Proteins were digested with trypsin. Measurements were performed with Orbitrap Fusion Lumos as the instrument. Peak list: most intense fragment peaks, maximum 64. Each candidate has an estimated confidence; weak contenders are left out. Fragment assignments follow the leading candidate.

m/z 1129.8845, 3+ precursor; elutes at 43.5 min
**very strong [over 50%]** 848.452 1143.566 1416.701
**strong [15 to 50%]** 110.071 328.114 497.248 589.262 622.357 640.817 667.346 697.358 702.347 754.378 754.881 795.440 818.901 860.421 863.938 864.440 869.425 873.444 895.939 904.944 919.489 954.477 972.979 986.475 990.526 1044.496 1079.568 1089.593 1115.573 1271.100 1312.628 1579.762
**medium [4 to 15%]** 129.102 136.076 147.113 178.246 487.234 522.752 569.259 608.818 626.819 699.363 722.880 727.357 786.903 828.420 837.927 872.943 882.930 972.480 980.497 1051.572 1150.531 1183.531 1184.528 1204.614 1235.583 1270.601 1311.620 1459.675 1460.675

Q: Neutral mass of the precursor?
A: Mass (neutral) 3386.632 Da, computed as (m/z − 1.00728) × 3.

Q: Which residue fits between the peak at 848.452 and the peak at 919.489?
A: The spacing of 71.037 matches alanine (A), whose residue mass is 71.037.

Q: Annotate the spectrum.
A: 147.11 -> y1 +K, 622.36 -> y5, 848.45 -> y7 +PE, 919.49 -> y8 +A, 990.53 -> y9 +A, 1089.59 -> y10 +V, 1204.61 -> y11 +D, 1416.70 -> y13 +PD, 1579.76 -> y14 +Y, 497.25 -> b4, 727.36 -> b6 +MV, 487.23 -> b8(2+) +M[+15.9949]V, 1044.50 -> b9 +A, 522.75 -> b9(2+), 1143.57 -> b10 +V, 640.82 -> b11(2+) +H, 697.36 -> b12(2+) +L, 754.38 -> b13(2+) +N, 818.90 -> b14(2+) +E, 869.43 -> b15(2+) +T, 904.94 -> b16(2+) +A, 986.48 -> b17(2+) +Y, 1270.60 -> b23(2+), 129.10 -> y1-H2O, 980.50 -> b9-CH4SO, 1079.57 -> b10-CH4SO, 860.42 -> b15-H2O(2+), 895.94 -> b16-H2O(2+), 699.36 -> a6, 1115.57 -> a10, 328.11 -> int. PDD, 569.26 -> int. PDDVAA, 589.26 -> int. PESQF, 702.35 -> int. PESQFI, 110.07 -> H immonium, 136.08 -> Y immonium, 754.88 -> b13(2+) iso1, 1271.10 -> b23(2+) iso1

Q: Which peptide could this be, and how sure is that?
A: RQPDMVM[+15.9949]VAVHLNETAYPDDVAAPESQFIK, probability 0.98